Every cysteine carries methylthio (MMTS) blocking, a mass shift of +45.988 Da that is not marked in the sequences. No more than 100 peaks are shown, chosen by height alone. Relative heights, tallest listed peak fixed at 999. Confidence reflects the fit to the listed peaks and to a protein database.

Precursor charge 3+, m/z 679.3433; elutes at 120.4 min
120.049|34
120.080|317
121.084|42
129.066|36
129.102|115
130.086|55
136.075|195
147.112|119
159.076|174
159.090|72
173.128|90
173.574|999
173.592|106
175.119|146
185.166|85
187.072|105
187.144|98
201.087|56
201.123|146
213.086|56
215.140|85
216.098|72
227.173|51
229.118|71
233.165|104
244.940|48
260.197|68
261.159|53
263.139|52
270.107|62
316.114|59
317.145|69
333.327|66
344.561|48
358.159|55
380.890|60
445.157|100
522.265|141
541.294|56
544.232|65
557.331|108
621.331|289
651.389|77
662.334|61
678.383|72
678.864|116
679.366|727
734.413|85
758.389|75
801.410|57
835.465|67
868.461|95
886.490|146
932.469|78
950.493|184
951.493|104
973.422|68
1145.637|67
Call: DAEEVISQTIDTIVDM[+15.9949]IK
Conf.: very strong, 99%
Modifications: oxidation on M16; Elemental formula: C86H146N20O34S; Monoisotopic mass: 2035.0031 Da; Mass error: +2.4 ppm; Intensity explained: 32%; Bond coverage: 11 of 17; Residues whose order the peaks leave open: D1-A2, I6-I10, D15-M16
Ion assignments: 129.102 y1-H2O | 130.086 y1-NH3 | 147.112 y1 | 159.076 a2 | 187.072 b2 | 260.197 y2 | 316.114 b3 | 317.145 internal-SQT | 358.159 internal-EEV | 445.157 b4 | 522.265 y4 | 544.232 b5 | 557.331 y5-CH4SO | 621.331 y5 | 734.413 y6 | 835.465 y7 | 886.490 y8-CH4SO | 932.469 y8-H2O | 950.493 y8 | 951.493 y8 isotope

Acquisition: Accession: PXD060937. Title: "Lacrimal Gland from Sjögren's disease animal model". The sample originates from Mus musculus. The sample: material: lacrimal gland; strain: NOR/LtJ (NOD-derived); health: Sjögren's disease model (dry eye); time: 38 weeks of age; extract: urea lysate, S-Trap tryptic digest. Protease for the digest: trypsin. MS instrument: Orbitrap Fusion ETD | fragmentation: HCD.